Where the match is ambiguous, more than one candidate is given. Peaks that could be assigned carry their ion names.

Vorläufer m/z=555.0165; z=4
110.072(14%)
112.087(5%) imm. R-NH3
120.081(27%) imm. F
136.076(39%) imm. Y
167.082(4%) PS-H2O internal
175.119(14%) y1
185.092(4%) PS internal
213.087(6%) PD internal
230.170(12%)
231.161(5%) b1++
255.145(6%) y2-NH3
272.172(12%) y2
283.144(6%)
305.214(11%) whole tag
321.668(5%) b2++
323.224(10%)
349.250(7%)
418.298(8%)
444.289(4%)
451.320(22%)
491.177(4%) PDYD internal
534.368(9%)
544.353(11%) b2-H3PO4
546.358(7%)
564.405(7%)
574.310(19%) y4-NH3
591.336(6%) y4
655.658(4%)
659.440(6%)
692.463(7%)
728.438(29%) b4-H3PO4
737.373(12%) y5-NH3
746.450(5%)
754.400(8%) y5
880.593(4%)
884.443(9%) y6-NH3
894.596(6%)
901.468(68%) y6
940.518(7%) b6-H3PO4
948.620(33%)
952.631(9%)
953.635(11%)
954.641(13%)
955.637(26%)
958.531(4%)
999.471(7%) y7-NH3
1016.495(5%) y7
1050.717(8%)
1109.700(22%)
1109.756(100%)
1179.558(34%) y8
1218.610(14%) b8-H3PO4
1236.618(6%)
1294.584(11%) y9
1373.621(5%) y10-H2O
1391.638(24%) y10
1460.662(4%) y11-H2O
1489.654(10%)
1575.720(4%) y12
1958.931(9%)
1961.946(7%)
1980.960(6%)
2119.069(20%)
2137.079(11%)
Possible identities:
* [TMTpro]-RT[Phospho]PSPDYDFYYRPR [low]
* [TMTpro]-RTPS[Phospho]PDYDFYYRPR [very low]
Species: Homo sapiens

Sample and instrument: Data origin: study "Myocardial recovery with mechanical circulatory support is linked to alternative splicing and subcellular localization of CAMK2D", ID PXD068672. Biological source: Homo sapiens. Sample details: material: left ventricular myocardium. Peptides were generated by digestion with trypsin. Source instrument: Q Exactive HF-X. Processing: isotope clusters collapsed and converted to charge 1; other peaks left as measured.